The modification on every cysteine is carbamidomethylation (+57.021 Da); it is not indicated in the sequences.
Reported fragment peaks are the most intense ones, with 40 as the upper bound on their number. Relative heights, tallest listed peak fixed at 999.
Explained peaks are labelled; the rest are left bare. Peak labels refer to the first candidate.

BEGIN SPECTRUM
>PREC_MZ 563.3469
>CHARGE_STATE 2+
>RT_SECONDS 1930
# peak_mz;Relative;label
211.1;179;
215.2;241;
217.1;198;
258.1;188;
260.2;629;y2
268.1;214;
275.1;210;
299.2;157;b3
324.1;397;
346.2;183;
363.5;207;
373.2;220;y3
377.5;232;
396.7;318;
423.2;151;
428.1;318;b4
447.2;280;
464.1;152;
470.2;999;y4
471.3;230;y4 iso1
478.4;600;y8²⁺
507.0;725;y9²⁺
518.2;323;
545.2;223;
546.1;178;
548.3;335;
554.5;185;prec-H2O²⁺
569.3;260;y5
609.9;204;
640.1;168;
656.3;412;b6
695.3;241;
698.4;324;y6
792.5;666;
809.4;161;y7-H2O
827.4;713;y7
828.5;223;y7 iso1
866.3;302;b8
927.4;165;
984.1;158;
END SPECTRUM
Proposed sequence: LGKEEVPILK [very high, 99%]
Formula: C52H92N12O15 | Calculated monoisotopic mass: 1124.6805 Da | Error: -1.1 ppm | Cleavages seen: 8 of 9 | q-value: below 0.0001 | Protein match: Uncharacterized ABC transporter ATP-binding protein YvrO (yvrO, O34979) | Protein positions: 13-22

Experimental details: The sample analysed here came from Bacillus subtilis subsp. subtilis NCIB 3610 = ATCC 6051 = DSM 10. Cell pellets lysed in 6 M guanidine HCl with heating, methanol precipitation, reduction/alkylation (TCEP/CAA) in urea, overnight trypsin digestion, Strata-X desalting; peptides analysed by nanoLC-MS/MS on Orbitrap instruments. Conditions of this sample: strain: NCIB 3610; material: pellicle biofilm cells; time: 32 h. Enzymatic digestion was performed using trypsin. Acquired with HCD fragmentation. Fragment m/z values are accurate only to about 0.5.